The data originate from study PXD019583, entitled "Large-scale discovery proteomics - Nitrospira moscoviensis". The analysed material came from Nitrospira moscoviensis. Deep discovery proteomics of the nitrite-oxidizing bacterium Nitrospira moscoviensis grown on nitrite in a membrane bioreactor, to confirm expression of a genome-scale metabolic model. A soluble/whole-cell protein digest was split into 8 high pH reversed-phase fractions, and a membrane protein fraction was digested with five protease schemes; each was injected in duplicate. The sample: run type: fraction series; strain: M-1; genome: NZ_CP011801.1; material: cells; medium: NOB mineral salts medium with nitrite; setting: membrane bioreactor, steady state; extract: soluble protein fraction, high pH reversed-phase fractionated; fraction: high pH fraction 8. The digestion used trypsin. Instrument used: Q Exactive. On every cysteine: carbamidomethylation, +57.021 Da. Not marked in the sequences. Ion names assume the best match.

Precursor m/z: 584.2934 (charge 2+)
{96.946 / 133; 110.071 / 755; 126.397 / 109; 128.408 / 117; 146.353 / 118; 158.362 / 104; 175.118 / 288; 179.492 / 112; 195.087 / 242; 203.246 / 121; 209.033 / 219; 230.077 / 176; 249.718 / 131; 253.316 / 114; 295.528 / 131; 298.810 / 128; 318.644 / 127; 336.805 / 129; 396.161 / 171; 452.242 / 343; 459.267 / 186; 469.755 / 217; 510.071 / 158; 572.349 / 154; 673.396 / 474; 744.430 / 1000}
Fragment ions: 175.118 -> y1 | 459.267 -> y4 | 572.349 -> y5 | 673.396 -> y6 | 744.430 -> y7 | 469.755 -> y9^2 | 230.077 -> b2 | 195.087 -> int GH | 110.071 -> immonium H
Candidate sequences: {"NDGHATINGLR": "99%"}
Theoretical neutral mass: 1166.5792 Da; Error: -6.0 ppm; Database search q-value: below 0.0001; Precursor neutral mass: 1166.572 Da; Residues the ladder does not order: N1-D2, G3-H4, N8-L10